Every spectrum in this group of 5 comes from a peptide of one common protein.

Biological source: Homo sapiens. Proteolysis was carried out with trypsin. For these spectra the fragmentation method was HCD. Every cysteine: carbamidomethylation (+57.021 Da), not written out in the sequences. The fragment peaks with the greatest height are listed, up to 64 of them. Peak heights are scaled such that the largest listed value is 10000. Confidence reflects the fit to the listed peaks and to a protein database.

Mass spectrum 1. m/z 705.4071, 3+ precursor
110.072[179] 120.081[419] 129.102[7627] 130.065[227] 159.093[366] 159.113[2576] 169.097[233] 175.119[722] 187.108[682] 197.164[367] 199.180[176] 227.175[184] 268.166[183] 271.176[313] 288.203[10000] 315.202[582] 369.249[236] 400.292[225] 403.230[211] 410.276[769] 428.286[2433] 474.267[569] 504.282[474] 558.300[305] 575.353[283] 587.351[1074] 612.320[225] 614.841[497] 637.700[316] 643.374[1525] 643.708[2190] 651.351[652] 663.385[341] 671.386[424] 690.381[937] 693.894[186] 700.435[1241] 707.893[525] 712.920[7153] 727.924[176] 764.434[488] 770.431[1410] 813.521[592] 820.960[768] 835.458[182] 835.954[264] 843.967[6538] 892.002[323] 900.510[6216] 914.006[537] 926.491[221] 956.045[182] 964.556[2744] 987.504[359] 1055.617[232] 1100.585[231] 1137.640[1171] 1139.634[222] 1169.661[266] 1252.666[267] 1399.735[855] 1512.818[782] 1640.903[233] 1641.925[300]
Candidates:
1) SVKIFDVRNGGQILIADLR | 0.99
Assigned peaks:
110.072[179](n/a) 120.081[419](imm(F)) 129.102[7627](n/a) 130.065[227](n/a) 159.093[366](n/a) 159.113[2576](a2) 169.097[233](b2-H2O) 175.119[722](y1) 187.108[682](b2) 197.164[367](n/a) 199.180[176](internal IL-CO) 227.175[184](internal IL) 268.166[183](n/a) 271.176[313](y2-NH3) 288.203[10000](y2) 315.202[582](b3) 369.249[236](n/a) 400.292[225](a4) 403.230[211](y3) 410.276[769](b4-H2O) 428.286[2433](b4) 474.267[569](y4) 504.282[474](internal KIFD) 558.300[305](n/a) 575.353[283](b5) 587.351[1074](y5) 612.320[225](n/a) 614.841[497](n/a) 637.700[316](n/a) 643.374[1525](y17+++) 643.708[2190](y17+++ isotope) 651.351[652](b12++) 663.385[341](y12++) 671.386[424](n/a) 690.381[937](b6) 693.894[186](n/a) 700.435[1241](y6) 707.893[525](b13++) 712.920[7153](y13++) 727.924[176](n/a) 764.434[488](b14++) 770.431[1410](y14++) 813.521[592](y7) 820.960[768](n/a) 835.458[182](y15-NH3++) 835.954[264](y15-NH3++ isotope) 843.967[6538](y15++) 892.002[323](y16-NH3++) 900.510[6216](y16++) 914.006[537](b17++) 926.491[221](n/a) 956.045[182](y17-NH3++) 964.556[2744](y17++) 987.504[359](n/a) 1055.617[232](y10) 1100.585[231](n/a) 1137.640[1171](n/a) 1139.634[222](n/a) 1169.661[266](y11) 1252.666[267](n/a) 1399.735[855](n/a) 1512.818[782](n/a) 1640.903[233](n/a) 1641.925[300](n/a)

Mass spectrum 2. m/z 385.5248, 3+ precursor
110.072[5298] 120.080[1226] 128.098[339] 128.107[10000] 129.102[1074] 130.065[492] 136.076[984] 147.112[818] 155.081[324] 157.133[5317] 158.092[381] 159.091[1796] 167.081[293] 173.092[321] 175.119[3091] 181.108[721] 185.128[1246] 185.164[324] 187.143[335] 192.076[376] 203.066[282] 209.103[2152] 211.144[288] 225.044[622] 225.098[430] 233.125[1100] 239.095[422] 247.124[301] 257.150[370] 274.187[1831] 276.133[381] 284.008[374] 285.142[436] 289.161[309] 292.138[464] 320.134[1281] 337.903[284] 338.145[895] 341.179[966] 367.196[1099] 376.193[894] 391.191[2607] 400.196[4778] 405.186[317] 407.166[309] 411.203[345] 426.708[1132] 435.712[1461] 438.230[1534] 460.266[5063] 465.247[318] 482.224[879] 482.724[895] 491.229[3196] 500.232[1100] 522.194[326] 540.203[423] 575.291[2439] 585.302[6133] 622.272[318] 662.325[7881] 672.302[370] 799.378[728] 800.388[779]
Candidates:
1) [Acetyl]-LEAHSDWVR | 0.99
Assigned peaks:
110.072[5298](imm(H)) 120.080[1226](n/a) 128.098[339](n/a) 128.107[10000](a1) 129.102[1074](n/a) 130.065[492](n/a) 136.076[984](n/a) 147.112[818](n/a) 155.081[324](n/a) 157.133[5317](n/a) 158.092[381](y1-NH3) 159.091[1796](imm(W)) 167.081[293](n/a) 173.092[321](n/a) 175.119[3091](y1) 181.108[721](internal AH-CO) 185.128[1246](n/a) 185.164[324](n/a) 187.143[335](n/a) 192.076[376](n/a) 203.066[282](internal SD) 209.103[2152](internal AH) 211.144[288](n/a) 225.044[622](n/a) 225.098[430](internal HS) 233.125[1100](n/a) 239.095[422](n/a) 247.124[301](b4++) 257.150[370](a2) 274.187[1831](y2) 276.133[381](n/a) 284.008[374](n/a) 285.142[436](b2) 289.161[309](n/a) 292.138[464](n/a) 320.134[1281](internal EAH-H2O) 337.903[284](n/a) 338.145[895](internal EAH) 341.179[966](n/a) 367.196[1099](n/a) 376.193[894](n/a) 391.191[2607](y6-H2O++) 400.196[4778](y6++) 405.186[317](n/a) 407.166[309](n/a) 411.203[345](n/a) 426.708[1132](y7-H2O++) 435.712[1461](y7++) 438.230[1534](n/a) 460.266[5063](y3) 465.247[318](n/a) 482.224[879](n/a) 482.724[895](n/a) 491.229[3196](y8-H2O++) 500.232[1100](y8++) 522.194[326](n/a) 540.203[423](n/a) 575.291[2439](y4) 585.302[6133](n/a) 622.272[318](n/a) 662.325[7881](y5) 672.302[370](n/a) 799.378[728](y6) 800.388[779](n/a)

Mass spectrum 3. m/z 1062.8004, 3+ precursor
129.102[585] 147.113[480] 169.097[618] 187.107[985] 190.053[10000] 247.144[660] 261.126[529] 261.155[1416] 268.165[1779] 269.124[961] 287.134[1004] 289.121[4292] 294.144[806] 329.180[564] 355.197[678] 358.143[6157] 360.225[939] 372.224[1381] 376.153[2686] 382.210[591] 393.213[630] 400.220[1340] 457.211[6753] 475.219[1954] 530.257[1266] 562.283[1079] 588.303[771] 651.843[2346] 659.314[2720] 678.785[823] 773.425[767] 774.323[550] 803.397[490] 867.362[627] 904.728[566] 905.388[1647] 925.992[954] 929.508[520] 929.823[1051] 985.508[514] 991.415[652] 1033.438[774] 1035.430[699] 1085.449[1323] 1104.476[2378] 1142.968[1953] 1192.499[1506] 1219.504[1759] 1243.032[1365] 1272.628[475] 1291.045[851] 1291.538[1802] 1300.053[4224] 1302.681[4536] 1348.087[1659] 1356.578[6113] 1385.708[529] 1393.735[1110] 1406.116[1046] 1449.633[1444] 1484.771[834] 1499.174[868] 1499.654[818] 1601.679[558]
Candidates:
1) [Acetyl]-M[Oxidation]VSVINTVDTSHEDMIHDAQMDYYGTR | 0.99
Assigned peaks:
129.102[585](n/a) 147.113[480](n/a) 169.097[618](internal VS-H2O) 187.107[985](internal VS) 190.053[10000](b1) 247.144[660](n/a) 261.126[529](a2) 261.155[1416](n/a) 268.165[1779](n/a) 269.124[961](n/a) 287.134[1004](n/a) 289.121[4292](b2) 294.144[806](n/a) 329.180[564](internal INT) 355.197[678](n/a) 358.143[6157](b3-H2O) 360.225[939](n/a) 372.224[1381](n/a) 376.153[2686](b3) 382.210[591](n/a) 393.213[630](n/a) 400.220[1340](n/a) 457.211[6753](b4-H2O) 475.219[1954](b4) 530.257[1266](n/a) 562.283[1079](n/a) 588.303[771](b5) 651.843[2346](n/a) 659.314[2720](y5) 678.785[823](y11++) 773.425[767](n/a) 774.323[550](n/a) 803.397[490](b7) 867.362[627](n/a) 904.728[566](n/a) 905.388[1647](y7) 925.992[954](n/a) 929.508[520](n/a) 929.823[1051](n/a) 985.508[514](n/a) 991.415[652](y16++) 1033.438[774](y8) 1035.430[699](n/a) 1085.449[1323](y18++) 1104.476[2378](y9) 1142.968[1953](y19++) 1192.499[1506](y20++) 1219.504[1759](y10) 1243.032[1365](y21++) 1272.628[475](n/a) 1291.045[851](y22-H2O++) 1291.538[1802](y22-NH3++) 1300.053[4224](y22++) 1302.681[4536](n/a) 1348.087[1659](y23-NH3++) 1356.578[6113](y11) 1385.708[529](n/a) 1393.735[1110](n/a) 1406.116[1046](y24++) 1449.633[1444](y25++) 1484.771[834](n/a) 1499.174[868](y26++) 1499.654[818](n/a) 1601.679[558](n/a)

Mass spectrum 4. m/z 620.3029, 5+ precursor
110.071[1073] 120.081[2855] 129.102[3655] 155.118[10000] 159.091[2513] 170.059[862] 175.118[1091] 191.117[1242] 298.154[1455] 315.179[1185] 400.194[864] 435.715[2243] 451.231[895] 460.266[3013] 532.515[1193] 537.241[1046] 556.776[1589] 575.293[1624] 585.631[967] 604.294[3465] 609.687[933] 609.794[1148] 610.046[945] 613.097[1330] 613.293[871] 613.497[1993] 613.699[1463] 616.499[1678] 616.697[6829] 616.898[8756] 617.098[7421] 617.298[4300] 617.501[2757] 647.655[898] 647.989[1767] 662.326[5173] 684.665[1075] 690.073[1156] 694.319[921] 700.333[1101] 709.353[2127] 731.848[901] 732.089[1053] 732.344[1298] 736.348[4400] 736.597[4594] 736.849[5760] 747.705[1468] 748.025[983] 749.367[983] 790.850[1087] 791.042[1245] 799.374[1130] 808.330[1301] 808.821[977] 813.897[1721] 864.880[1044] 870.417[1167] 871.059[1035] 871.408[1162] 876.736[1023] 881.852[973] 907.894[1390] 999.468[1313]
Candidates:
1) [Acetyl]-LWKEEEDGQWKEEQKLEAHSDWVR | 0.90
Assigned peaks:
110.071[1073](imm(H)) 120.081[2855](n/a) 129.102[3655](n/a) 155.118[10000](n/a) 159.091[2513](imm(W)) 170.059[862](n/a) 175.118[1091](y1) 191.117[1242](n/a) 298.154[1455](n/a) 315.179[1185](n/a) 400.194[864](y6++) 435.715[2243](y7++) 451.231[895](internal LEAH) 460.266[3013](y3) 532.515[1193](n/a) 537.241[1046](n/a) 556.776[1589](y9++) 575.293[1624](y4) 585.631[967](y14+++) 604.294[3465](n/a) 609.687[933](n/a) 609.794[1148](n/a) 610.046[945](n/a) 613.097[1330](n/a) 613.293[871](n/a) 613.497[1993](n/a) 613.699[1463](n/a) 616.499[1678](n/a) 616.697[6829](precursor-H2O^5) 616.898[8756](precursor-NH3^5) 617.098[7421](precursor-NH3^5 isotope) 617.298[4300](precursor-NH3^5 2nd isotope) 617.501[2757](precursor-NH3^5 3rd isotope) 647.655[898](y15+++) 647.989[1767](y15+++ isotope) 662.326[5173](y5) 684.665[1075](n/a) 690.073[1156](n/a) 694.319[921](n/a) 700.333[1101](b16+++) 709.353[2127](y17+++) 731.848[901](n/a) 732.089[1053](n/a) 732.344[1298](n/a) 736.348[4400](b11++) 736.597[4594](n/a) 736.849[5760](b11++ isotope) 747.705[1468](y18+++) 748.025[983](n/a) 749.367[983](y12++) 790.850[1087](n/a) 791.042[1245](n/a) 799.374[1130](y6) 808.330[1301](n/a) 808.821[977](n/a) 813.897[1721](y13++) 864.880[1044](n/a) 870.417[1167](y7) 871.059[1035](n/a) 871.408[1162](n/a) 876.736[1023](y21+++) 881.852[973](n/a) 907.894[1390](n/a) 999.468[1313](y8)

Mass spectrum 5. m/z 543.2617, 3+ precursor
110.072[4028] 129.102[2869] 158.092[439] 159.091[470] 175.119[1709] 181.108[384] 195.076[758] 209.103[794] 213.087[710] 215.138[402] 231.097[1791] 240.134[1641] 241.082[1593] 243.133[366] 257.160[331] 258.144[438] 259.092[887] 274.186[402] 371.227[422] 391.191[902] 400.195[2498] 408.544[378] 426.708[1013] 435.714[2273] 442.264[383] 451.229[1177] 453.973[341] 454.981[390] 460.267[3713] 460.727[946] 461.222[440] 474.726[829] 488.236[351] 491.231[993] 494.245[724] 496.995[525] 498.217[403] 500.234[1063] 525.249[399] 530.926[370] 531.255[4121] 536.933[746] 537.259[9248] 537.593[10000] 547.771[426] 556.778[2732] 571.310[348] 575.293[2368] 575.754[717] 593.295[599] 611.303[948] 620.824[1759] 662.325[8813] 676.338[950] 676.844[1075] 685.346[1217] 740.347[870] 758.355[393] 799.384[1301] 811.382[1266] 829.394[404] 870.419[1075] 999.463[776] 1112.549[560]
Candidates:
1) EEQ[Deamidated]KLEAHSDWVR | 0.99
Assigned peaks:
110.072[4028](imm(H)) 129.102[2869](n/a) 158.092[439](y1-NH3) 159.091[470](imm(W)) 175.119[1709](y1) 181.108[384](internal AH-CO) 195.076[758](n/a) 209.103[794](internal AH) 213.087[710](n/a) 215.138[402](internal LE-CO) 231.097[1791](a2) 240.134[1641](n/a) 241.082[1593](b2-H2O) 243.133[366](internal LE) 257.160[331](y2-NH3) 258.144[438](internal Q[Deamidated]K) 259.092[887](b2) 274.186[402](y2) 371.227[422](internal Q[Deamidated]KL) 391.191[902](y6-H2O++) 400.195[2498](y6++) 408.544[378](n/a) 426.708[1013](y7-H2O++) 435.714[2273](y7++) 442.264[383](internal KLEA) 451.229[1177](internal LEAH) 453.973[341](n/a) 454.981[390](n/a) 460.267[3713](y3) 460.727[946](n/a) 461.222[440](n/a) 474.726[829](b8-H2O++) 488.236[351](n/a) 491.231[993](y8-H2O++) 494.245[724](n/a) 496.995[525](n/a) 498.217[403](b4-H2O) 500.234[1063](y8++) 525.249[399](n/a) 530.926[370](n/a) 531.255[4121](n/a) 536.933[746](n/a) 537.259[9248](precursor-H2O+++) 537.593[10000](precursor-H2O+++ isotope) 547.771[426](y9-H2O++) 556.778[2732](y9++) 571.310[348](n/a) 575.293[2368](y4) 575.754[717](b10-H2O++) 593.295[599](n/a) 611.303[948](b5-H2O) 620.824[1759](y10++) 662.325[8813](y5) 676.338[950](y11-H2O++) 676.844[1075](y11-H2O++ isotope) 685.346[1217](y11++) 740.347[870](b6-H2O) 758.355[393](b6) 799.384[1301](y6) 811.382[1266](b7-H2O) 829.394[404](b7) 870.419[1075](y7) 999.463[776](y8) 1112.549[560](y9)

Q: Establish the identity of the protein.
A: Protein SEC13 homolog (SEC13, P55735).

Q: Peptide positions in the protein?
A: MVSVINTVDTSHEDMIHDAQMDYYGTR (1-27), SVKIFDVRNGGQILIADLR (36-54), LWKEEEDGQWKEEQKLEAHSDWVR (193-216), EEQKLEAHSDWVR (204-216), LEAHSDWVR (208-216).

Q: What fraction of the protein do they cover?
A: The protein has 322 residues and they cover 70 of them (22%).